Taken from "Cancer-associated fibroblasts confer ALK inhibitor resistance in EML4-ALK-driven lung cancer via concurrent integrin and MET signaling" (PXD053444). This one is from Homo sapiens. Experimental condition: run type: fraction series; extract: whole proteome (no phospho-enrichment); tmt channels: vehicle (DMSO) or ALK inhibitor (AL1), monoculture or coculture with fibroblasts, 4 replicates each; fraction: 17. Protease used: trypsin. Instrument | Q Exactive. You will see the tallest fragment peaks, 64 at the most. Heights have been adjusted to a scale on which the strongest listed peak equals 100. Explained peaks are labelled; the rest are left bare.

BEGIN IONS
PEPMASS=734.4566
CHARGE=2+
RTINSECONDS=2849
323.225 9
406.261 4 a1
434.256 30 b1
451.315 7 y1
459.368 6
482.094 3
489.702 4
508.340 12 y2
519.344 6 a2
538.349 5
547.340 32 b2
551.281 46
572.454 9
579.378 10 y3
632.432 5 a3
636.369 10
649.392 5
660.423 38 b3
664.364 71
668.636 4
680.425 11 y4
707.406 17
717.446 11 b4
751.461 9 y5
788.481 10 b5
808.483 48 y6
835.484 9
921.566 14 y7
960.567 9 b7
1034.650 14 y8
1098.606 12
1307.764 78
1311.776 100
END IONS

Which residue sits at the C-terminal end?
K = lysine.

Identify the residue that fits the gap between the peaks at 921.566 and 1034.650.
The gap equals 113.084 and corresponds to leucine or isoleucine (L/I), which has a residue mass of 113.084.

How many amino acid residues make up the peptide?
It has 9 residues.

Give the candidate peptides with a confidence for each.
(tmtpro)-ELIGATAGK(tmtpro) - 0.99

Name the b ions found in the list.
b1, b2, b3, b4, b5 and b7.

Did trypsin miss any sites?
No.

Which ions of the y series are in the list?
y1, y2, y3, y4, y5, y6, y7 and y8.